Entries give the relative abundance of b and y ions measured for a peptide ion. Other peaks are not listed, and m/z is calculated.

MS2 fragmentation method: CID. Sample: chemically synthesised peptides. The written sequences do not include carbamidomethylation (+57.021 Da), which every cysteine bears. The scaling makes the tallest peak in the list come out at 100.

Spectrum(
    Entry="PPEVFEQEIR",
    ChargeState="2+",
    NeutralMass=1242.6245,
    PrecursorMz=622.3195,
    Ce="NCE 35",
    productMz=np.array([175.1190, 195.1128, 288.2030, 324.1554, 411.2112, 417.2456, 423.2238, 460.7455, 525.2667, 545.3042, 570.2922, 573.7931, 674.3468, 699.3348, 821.4152, 827.3934, 920.4836, 956.4360, 1049.5262, 1069.5200, 1146.5790]),
    int=np.array([2, 2, 60, 12, 2, 7, 14, 2, 2, 26, 8, 100, 21, 15, 62, 5, 42, 60, 27, 6, 33]),
    ann=["y1+", "b2+", "y2+", "b3+", "y6++", "y3+", "b4+", "y7++", "y8++", "y4+", "b5+", "y9++", "y5+", "b6+", "y6+", "b7+", "y7+", "b8+", "y8+", "b9+", "y9+"]
)

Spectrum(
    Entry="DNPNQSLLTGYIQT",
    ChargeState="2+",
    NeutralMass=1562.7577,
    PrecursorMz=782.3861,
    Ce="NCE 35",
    productMz=np.array([230.0771, 248.1241, 327.1299, 361.2082, 441.1729, 524.2715, 569.2314, 581.2930, 656.2634, 682.3406, 769.3475, 795.4247, 882.4316, 908.5088, 983.4792, 995.5408, 1040.5007, 1123.5994, 1203.5641, 1237.6423, 1316.6481, 1334.6951]),
    int=np.array([6, 10, 1, 25, 6, 12, 57, 40, 22, 93, 74, 93, 100, 21, 86, 68, 19, 4, 71, 1, 43, 4]),
    ann=["b2+", "y2+", "b3+", "y3+", "b4+", "y4+", "b5+", "y5+", "b6+", "y6+", "b7+", "y7+", "b8+", "y8+", "b9+", "y9+", "b10+", "y10+", "b11+", "y11+", "b12+", "y12+"]
)

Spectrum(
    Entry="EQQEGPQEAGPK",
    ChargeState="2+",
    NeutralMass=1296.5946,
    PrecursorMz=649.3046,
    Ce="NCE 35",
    productMz=np.array([244.1656, 258.1085, 301.1870, 315.1663, 372.2242, 386.1670, 392.2034, 456.7247, 501.2667, 515.2096, 520.7540, 572.2311, 584.7833, 629.3253, 726.3781, 783.3995, 797.3424, 912.4421, 926.3850, 997.4221, 1040.5007]),
    int=np.array([4, 15, 17, 10, 11, 2, 1, 2, 16, 8, 25, 6, 6, 7, 30, 100, 4, 28, 2, 4, 9]),
    ann=["y2+", "b2+", "y3+", "y6++", "y4+", "b3+", "y8++", "y9++", "y5+", "b4+", "y10++", "b5+", "y11++", "y6+", "y7+", "y8+", "b7+", "y9+", "b8+", "b9+", "y10+"]
)

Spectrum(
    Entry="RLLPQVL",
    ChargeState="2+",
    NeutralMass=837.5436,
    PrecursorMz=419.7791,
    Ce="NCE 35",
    productMz=np.array([132.1019, 231.1703, 270.1924, 304.6976, 354.2318, 383.2765, 456.2816, 569.3657, 608.3879, 707.4563]),
    int=np.array([6, 15, 1, 7, 100, 21, 24, 2, 44, 44]),
    ann=["y1+", "y2+", "b2+", "b5++", "b6++", "b3+", "y4+", "y5+", "b5+", "b6+"]
)

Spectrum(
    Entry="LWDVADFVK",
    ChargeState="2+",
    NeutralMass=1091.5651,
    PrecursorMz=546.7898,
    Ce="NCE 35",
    productMz=np.array([147.1128, 246.1812, 300.1707, 393.2496, 397.2082, 415.1976, 490.2478, 508.2766, 514.2660, 579.3137, 585.3031, 678.3821, 700.3301, 793.4091, 847.3985, 946.4669, 979.4883]),
    int=np.array([3, 5, 32, 14, 6, 14, 5, 5, 8, 15, 3, 31, 6, 100, 4, 3, 11]),
    ann=["y1+", "y2+", "b2+", "y3+", "y7++", "b3+", "y8++", "y4+", "b4+", "y5+", "b5+", "y6+", "b6+", "y7+", "b7+", "b8+", "y8+"]
)

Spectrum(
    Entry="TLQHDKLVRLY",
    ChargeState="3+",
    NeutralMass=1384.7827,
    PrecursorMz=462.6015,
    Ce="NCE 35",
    productMz=np.array([182.0812, 215.1390, 295.1652, 332.2130, 343.1976, 362.1928, 396.2605, 418.7349, 451.2664, 453.7740, 480.2565, 522.3035, 546.3196, 550.3348, 586.3328, 595.2834, 602.8617, 642.8748, 663.4188, 723.3784, 791.5138, 906.5407]),
    int=np.array([30, 23, 6, 11, 4, 13, 26, 21, 38, 77, 4, 32, 4, 40, 100, 17, 9, 32, 23, 11, 4, 2]),
    ann=["y1+", "b2+", "y2+", "y5++", "b3+", "b6++", "y6++", "b7++", "y3+", "y7++", "b4+", "y8++", "b9++", "y4+", "y9++", "b5+", "b10++", "y10++", "y5+", "b6+", "y6+", "y7+"]
)